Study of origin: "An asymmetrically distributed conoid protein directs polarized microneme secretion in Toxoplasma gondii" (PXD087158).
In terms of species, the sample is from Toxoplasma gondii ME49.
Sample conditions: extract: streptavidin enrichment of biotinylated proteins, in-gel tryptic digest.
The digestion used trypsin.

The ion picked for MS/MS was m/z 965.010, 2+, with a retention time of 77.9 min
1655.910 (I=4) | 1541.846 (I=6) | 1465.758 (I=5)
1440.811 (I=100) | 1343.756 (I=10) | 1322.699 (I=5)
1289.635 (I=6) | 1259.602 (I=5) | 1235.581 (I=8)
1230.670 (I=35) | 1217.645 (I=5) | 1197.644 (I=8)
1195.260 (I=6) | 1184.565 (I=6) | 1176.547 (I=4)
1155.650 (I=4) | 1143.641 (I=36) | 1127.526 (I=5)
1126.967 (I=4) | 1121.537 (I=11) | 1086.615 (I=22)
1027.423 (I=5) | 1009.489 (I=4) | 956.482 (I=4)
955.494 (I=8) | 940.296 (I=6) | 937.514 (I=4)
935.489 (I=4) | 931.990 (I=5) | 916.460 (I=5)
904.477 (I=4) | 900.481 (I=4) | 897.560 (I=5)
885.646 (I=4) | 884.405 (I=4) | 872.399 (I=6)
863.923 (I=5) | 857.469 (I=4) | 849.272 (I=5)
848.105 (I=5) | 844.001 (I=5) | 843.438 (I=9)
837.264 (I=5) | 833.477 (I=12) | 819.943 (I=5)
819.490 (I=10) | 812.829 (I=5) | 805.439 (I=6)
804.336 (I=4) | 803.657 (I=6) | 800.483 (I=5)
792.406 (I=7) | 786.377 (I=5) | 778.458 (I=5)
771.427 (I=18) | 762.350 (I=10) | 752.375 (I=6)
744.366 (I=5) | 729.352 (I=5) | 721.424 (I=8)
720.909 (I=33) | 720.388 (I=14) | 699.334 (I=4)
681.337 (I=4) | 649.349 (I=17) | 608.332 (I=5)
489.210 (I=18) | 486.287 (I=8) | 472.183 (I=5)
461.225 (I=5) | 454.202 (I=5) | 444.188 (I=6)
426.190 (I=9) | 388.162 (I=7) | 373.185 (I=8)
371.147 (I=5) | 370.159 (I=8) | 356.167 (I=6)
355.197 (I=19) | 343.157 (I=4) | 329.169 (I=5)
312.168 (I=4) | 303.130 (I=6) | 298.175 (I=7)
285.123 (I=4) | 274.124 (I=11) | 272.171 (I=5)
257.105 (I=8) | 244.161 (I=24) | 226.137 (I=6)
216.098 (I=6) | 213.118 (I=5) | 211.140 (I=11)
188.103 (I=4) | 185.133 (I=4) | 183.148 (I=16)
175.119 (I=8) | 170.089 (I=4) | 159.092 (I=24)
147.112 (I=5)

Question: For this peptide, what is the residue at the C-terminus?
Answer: K (lysine).

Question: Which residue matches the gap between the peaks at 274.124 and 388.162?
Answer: A difference of 114.038 is observed; it matches asparagine (N), residue mass 114.043.

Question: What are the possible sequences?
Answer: WSNTPLSGPGVLAYIEPK - 99%

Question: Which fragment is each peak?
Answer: 147.112 (y1), 244.161 (y2), 486.287 (y4), 649.349 (y5), 720.388 (y6), 833.477 (y7), 1086.615 (y10), 1143.641 (y11), 1230.670 (y12), 1343.756 (y13), 1440.811 (y14), 720.909 (y14^2+), 1541.846 (y15), 771.427 (y15^2+), 1655.910 (y16), 274.124 (b2), 388.162 (b3), 489.210 (b4), 699.334 (b6), 786.377 (b7), 355.197 (y3-H2O), 819.943 (y16-NH3^2+), 472.183 (b4-NH3), 681.337 (b6-H2O), 956.482 (parent-NH3^2+), 188.103 (NT-CO internal), 216.098 (NT internal), 298.175 (PLS internal), 303.130 (SNT internal), 159.092 (immonium W)

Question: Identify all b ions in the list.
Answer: b2, b3, b4, b6 and b7.

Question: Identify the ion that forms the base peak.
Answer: The peak at m/z 1440.811 is assigned to y14, which represents the last 14 residues (PLSGPGVLAYIEPK), charge 1+.

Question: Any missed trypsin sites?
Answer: It has none.